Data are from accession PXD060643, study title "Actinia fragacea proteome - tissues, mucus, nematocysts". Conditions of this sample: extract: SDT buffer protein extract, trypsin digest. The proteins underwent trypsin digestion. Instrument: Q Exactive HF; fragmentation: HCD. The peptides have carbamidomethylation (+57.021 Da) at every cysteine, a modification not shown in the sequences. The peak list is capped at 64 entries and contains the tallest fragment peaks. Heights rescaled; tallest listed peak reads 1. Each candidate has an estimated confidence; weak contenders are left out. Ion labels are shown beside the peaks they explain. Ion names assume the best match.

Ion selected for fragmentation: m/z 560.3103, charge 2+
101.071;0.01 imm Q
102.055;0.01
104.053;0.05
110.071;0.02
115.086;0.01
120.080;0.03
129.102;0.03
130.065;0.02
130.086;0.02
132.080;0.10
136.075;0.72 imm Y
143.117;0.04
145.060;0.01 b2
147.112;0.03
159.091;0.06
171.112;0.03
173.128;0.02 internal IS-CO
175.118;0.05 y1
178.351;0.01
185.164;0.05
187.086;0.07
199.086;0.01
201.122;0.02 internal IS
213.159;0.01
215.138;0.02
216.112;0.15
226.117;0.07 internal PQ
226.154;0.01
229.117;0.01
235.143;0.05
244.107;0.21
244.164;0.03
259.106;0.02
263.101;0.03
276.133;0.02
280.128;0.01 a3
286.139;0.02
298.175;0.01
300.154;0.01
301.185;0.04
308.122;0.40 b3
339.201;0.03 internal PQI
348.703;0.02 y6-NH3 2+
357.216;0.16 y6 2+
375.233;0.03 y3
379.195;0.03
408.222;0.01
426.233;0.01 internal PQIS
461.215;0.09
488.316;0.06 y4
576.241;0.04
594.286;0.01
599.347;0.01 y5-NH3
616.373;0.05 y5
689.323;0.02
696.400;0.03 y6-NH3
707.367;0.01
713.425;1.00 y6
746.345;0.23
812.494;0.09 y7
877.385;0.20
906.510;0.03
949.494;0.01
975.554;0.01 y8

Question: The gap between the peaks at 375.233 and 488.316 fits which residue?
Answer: Subtraction gives 113.083, which matches the residue mass of leucine or isoleucine (L/I) (113.084).

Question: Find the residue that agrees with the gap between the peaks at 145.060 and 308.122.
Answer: For a gap of 163.062, the match is tyrosine (Y), with residue mass 163.063.

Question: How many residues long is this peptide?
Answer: 10 residues in total.

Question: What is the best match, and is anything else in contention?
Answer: SGYVPQISIR (firm)

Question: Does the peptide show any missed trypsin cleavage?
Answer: Missed sites: 0.

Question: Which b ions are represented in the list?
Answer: b2 and b3.

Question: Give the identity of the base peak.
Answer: The ion at m/z 713.425 is y6, corresponding to the last 6 residues (PQISIR), charge 1+.